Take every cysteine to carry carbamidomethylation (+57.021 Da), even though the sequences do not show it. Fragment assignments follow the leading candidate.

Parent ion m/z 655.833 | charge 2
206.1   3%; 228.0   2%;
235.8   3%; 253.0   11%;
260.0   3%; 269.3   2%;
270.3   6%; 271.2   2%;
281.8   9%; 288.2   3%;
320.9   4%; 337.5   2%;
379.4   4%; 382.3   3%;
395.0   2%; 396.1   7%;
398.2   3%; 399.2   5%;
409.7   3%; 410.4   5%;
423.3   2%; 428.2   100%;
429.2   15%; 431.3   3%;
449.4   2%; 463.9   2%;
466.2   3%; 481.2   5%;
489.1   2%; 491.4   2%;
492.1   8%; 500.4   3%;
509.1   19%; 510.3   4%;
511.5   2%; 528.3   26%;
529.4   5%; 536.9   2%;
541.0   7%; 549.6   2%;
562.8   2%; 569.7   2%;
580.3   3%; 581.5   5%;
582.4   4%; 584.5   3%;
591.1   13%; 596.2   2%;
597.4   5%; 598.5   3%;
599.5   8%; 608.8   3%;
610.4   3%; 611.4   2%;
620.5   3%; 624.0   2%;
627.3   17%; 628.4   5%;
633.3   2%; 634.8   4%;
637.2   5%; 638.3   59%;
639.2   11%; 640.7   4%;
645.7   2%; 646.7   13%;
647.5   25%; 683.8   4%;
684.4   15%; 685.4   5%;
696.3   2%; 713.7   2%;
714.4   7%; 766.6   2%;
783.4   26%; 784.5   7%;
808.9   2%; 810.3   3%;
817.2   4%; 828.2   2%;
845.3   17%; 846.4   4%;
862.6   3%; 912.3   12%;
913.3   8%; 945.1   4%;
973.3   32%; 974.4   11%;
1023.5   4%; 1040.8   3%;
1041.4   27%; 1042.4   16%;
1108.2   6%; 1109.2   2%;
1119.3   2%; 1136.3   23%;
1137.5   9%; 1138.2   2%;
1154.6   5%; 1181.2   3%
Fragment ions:
* 253.0 = b2-17
* 270.3 = b2
* 399.2 = b3
* 466.2 = y3
* 528.3 = b4
* 529.4 = b4 M+1
* 597.4 = y4
* 627.3 = b5
* 628.4 = b5 M+1
* 646.7 = p-18^2
* 684.4 = y5
* 685.4 = y5 M+1
* 696.3 = b6-18
* 714.4 = b6
* 783.4 = y6
* 784.5 = y6 M+1
* 845.3 = b7
* 846.4 = b7 M+1
* 912.3 = y7
* 913.3 = y7 M+1
* 973.3 = b8
* 974.4 = b8 M+1
* 1023.5 = y8-18
* 1041.4 = y8
* 1042.4 = y8 M+1
* 1136.3 = b9
* 1137.5 = b9 M+1
Peptide call: LREEVSMQYR
P(correct): 99%
Mods: none
Formula: C55H91N17O18S
Share of listed intensity explained: 41%
Organism: Trichococcus patagoniensis
Measured neutral mass: 1309.651 Da
Stretches of unproven order: L1-R2

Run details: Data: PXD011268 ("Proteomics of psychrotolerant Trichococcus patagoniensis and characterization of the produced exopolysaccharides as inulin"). In terms of species, the sample is from Trichococcus patagoniensis. Cells lysed by French press; 40 µg protein run briefly on SDS gel, Coomassie stained, reduced and carbamidomethylated, cut into 4 slices, in-gel trypsin digestion; nanoLC–LTQ-Orbitrap XL MS/MS. Sample conditions: strain: DSM 18806T; material: cells; treatment: growth at 30 °C; extract: French press lysate, in-gel tryptic digest; fraction: gel slice a. Peptides were generated by digestion with trypsin. Fragmentation mode: CID. Fragments were measured at unit resolution, so match them within 0.5 m/z.